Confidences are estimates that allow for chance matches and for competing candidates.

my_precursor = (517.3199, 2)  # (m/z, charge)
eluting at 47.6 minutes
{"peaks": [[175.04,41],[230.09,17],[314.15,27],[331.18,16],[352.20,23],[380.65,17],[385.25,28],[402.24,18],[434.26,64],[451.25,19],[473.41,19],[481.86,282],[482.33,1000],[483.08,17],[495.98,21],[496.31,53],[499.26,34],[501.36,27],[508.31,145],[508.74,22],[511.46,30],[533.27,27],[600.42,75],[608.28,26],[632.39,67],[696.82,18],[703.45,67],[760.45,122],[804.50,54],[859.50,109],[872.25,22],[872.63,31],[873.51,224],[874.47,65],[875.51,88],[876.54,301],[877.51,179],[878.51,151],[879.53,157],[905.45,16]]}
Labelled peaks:
175.04: y1 +R
331.18: y3 +GV
501.36: y5 +VA
600.42: y6 +V
434.26: b1 +[TMTpro]-E
533.27: b2 +V
632.39: b3 +V
703.45: b4 +A
760.45: b5 +G
859.50: b6 +V
314.15: y3-NH3
385.25: y4-NH3
508.31: precursor-H2O++
Suggested sequence: [TMTpro]-EVVAGVR 0.99
Chemical formula: C39[13C]7H81N11[15N]2O13
Intensity explained: 22%
Backbone bonds with an ion: 6 of 6
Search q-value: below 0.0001
Protein: UDP-N-acetylenolpyruvoylglucosamine reductase (murB, A0ABY3WDT2)
Protein positions: 329-335
Observed mass: 1032.625 Da
Order not fixed by the main ion series: none

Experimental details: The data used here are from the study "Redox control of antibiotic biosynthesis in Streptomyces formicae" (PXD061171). Organism(s): Streptomyces formicae. Experimental condition: material: whole-cell biomass; medium: SFM agar; time: 5 days growth. enzyme=trypsin. For these measurements the instrument was Orbitrap Eclipse and fragmentation was done by CID. Low-resolution MS/MS; allow 0.5 m/z on fragment masses.